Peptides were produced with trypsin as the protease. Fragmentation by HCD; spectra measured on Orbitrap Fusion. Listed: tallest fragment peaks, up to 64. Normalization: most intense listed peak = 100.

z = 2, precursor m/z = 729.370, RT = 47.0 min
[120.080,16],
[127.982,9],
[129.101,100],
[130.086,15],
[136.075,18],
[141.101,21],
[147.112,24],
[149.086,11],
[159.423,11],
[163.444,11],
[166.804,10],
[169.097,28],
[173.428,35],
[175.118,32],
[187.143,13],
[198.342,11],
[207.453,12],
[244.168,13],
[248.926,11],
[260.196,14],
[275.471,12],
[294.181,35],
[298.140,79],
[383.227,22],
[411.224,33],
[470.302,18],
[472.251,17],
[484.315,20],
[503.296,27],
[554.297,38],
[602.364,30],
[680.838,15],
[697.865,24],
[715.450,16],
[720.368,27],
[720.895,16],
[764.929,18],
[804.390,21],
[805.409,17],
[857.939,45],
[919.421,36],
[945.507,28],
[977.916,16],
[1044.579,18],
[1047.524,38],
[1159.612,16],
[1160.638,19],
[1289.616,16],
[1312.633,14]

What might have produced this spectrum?
PAEIKDYSPYFK
Confidence: confident

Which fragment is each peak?
147.112  y1+ +K
294.181  y2+ +F
554.297  y4+ +PY
804.390  y6+ +YS
919.421  y7+ +D
1047.524  y8+ +K
680.838  y11++ +AEI
169.097  b2+ +PA
298.140  b3+ +E
411.224  b4+ +I
129.101  y1-H2O+
130.086  y1-NH3+
141.101  a2+
383.227  a4+
720.368  precursor-H2O++
120.080  immonium F
136.075  immonium Y

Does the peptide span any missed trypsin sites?
Missed after K5; count 1.

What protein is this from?
Keratin, type I cytoskeletal 14 (KRT14, P02533), residues 156 to 167.